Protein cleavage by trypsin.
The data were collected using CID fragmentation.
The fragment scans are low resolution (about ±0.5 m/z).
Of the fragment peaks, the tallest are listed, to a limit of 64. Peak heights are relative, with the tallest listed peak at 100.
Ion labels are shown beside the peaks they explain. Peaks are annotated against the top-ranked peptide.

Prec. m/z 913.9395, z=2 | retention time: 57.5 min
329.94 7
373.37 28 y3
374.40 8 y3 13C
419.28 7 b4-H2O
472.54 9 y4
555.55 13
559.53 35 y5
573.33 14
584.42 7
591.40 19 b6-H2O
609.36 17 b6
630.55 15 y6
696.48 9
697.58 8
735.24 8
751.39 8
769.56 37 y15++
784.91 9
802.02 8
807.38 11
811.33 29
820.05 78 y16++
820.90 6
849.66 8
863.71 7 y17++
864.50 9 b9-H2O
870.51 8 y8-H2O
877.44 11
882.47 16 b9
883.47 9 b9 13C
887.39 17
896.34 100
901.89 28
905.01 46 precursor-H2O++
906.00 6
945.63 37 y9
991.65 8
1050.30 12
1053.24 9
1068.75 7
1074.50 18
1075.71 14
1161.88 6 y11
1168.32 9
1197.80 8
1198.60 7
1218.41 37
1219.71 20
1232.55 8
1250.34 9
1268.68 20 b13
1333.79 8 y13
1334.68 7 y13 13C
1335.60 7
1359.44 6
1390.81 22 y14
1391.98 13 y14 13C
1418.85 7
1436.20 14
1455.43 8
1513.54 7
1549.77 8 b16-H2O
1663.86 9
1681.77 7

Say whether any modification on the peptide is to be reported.
Negative.

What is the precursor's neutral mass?
Subtract 1.00728 from the m/z and multiply the result by 2: 1825.864 Da.

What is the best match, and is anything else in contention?
TSTFGDGSEGEEASVLLK
Confidence: 0.99

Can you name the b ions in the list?
b6, b9 and b13.

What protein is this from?
alpha-galactosidase (SAMN02745229_01503, A0A1M5YI90, Butyrivibrio fibrisolvens), residues 49 to 66.

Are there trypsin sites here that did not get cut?
No, none.